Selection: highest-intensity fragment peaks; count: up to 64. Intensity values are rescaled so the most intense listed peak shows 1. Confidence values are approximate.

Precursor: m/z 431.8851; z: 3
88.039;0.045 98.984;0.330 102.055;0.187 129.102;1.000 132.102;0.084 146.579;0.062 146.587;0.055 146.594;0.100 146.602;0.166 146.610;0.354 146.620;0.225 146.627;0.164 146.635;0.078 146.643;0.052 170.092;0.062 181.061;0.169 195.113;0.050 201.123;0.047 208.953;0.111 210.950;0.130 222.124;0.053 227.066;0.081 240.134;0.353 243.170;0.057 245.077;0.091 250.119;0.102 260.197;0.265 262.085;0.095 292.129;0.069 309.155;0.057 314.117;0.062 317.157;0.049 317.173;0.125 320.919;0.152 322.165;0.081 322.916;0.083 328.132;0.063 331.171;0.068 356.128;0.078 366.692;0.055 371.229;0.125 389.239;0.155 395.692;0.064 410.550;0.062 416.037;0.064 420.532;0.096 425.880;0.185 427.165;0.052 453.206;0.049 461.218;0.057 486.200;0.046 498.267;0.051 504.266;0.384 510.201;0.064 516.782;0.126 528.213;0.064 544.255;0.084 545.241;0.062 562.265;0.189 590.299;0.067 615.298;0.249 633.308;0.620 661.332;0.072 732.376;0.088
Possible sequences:
1) NM(ox)KATVEDEKL (prob. 99%)
Modified residues: oxidation on M2 | Monoisotopic mass: 1292.6282 Da | Error: +4.1 ppm | Cleavages seen: 9 of 10 | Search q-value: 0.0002 | Measured neutral mass: 1292.633 Da | Order taken from the database: K3-A4
Peaks accounted for: 132.102 [y1 +L], 260.197 [y2 +K], 389.239 [y3 +E], 504.266 [y4 +D], 633.308 [y5 +E], 317.157 [y5^2], 732.376 [y6 +V], 366.692 [y6^2], 516.782 [y9^2 +KAT], 590.299 [y10^2 +M(ox)], 262.085 [b2 +NM(ox)], 461.218 [b4 +KA], 562.265 [b5 +T], 661.332 [b6 +V], 331.171 [b6^2], 395.692 [b7^2 +E], 453.206 [b8^2 +D], 243.170 [y2-NH3], 371.229 [y3-H2O], 615.298 [y5-H2O], 498.267 [b5-CH4SO], 544.255 [b5-H2O], 545.241 [b5-NH3], 322.165 [b6-H2O^2], 410.550 [parent-CH4SO^3], 425.880 [parent-H2O^3], 88.039 [imm. D], 102.055 [imm. E]

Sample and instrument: Organism of origin: Homo sapiens. Sample conditions: run type: fraction series; strain: SK-N-MC expressing HLA-A*02:01; material: cells; health: Ewing sarcoma; treatment: interferon gamma; dose: 100 IU/mL; time: 24 h; extract: HLA class I peptides (bb7.2 immunoprecipitation); fraction: 5. The peptides were analyzed without enzymatic digestion. Fragmentation by HCD; spectra measured on Orbitrap Fusion.